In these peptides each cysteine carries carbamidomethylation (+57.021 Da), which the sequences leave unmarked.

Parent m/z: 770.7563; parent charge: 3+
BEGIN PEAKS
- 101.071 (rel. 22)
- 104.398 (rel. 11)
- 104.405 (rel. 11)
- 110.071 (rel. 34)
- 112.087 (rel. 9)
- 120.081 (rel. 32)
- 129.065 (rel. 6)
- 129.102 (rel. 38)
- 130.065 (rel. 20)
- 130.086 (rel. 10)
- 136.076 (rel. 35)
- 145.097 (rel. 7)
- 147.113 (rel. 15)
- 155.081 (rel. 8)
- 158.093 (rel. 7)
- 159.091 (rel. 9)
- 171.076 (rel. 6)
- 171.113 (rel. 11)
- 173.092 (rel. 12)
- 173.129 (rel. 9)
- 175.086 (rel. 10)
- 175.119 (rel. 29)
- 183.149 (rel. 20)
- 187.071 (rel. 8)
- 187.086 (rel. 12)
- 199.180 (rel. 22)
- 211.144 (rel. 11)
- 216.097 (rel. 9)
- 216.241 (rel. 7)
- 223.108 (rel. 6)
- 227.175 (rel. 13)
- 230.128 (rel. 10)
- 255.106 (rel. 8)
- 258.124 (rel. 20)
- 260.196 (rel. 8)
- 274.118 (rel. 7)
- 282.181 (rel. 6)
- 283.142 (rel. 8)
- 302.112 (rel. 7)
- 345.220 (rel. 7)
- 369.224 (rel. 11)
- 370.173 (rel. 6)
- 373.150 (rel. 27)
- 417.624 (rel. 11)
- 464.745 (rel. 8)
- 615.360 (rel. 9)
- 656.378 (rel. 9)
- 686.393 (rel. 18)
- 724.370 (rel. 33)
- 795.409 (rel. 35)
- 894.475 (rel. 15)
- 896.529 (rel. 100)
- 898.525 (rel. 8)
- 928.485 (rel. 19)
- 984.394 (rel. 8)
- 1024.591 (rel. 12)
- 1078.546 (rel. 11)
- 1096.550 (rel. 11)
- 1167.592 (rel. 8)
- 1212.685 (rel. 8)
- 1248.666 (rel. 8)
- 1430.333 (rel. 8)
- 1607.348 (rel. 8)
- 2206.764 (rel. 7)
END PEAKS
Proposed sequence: KM(ox)PVLASNAVATSQPLAAQAGLR
Probability correct: 90%
Also possible: none
Mods: oxidation on M2 | Chemical formula: C99H172N30O31S | Mass error: -2.4 ppm | Intensity explained: 30% | Observed mass: 2309.247 Da | Residues whose order the peaks leave open: K1-A6, S7-A9, V10-A11, T12-S13, P15-L16, A18-A20, G21-L22
Labelled peaks:
896.529 → y9
175.119 → y1
101.071 → immonium Q
258.124 → b2-H2O
928.485 → b9
686.393 → y7
1024.591 → y10
656.378 → b6
615.360 → y6
112.087 → immonium R-NH3
464.745 → b9++
1212.685 → y12
158.093 → y1-NH3
345.220 → y3
282.181 → int(PLA)

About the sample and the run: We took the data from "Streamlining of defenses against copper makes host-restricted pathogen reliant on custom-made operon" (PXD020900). Organism: Bordetella bronchiseptica. Proteolytic enzyme: trypsin. Note that the instrument was Q Exactive.